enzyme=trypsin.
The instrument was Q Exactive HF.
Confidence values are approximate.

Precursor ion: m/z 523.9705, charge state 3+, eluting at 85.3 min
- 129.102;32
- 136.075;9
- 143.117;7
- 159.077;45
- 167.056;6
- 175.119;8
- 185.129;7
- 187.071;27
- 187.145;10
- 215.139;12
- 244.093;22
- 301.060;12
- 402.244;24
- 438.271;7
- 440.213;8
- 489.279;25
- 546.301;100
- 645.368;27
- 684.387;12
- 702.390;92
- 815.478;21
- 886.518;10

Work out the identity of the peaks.
a2 = 159.08 | y1 = 175.12 | int. LA = 185.13 | b2 = 187.07 | int. IT-CO = 187.15 | int. IT = 215.14 | b3 = 244.09 | y4 = 402.24 | b5-H2O = 440.21 | y5 = 489.28 | y6 = 546.30 | y7 = 645.37 | b7 = 684.39 | y8 = 702.39 | y9 = 815.48 | y10 = 886.52

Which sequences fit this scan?
DAGITLLAIGVGSGIGR (confidence 0.99)

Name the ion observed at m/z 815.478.
The m/z 815.478 peak is y9, meaning the last 9 residues (IGVGSGIGR), charge 1+.

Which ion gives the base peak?
At m/z 546.301 the ion is y6, which denotes the last 6 residues (GSGIGR), charge 1+.

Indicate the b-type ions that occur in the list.
b2, b3 and b7.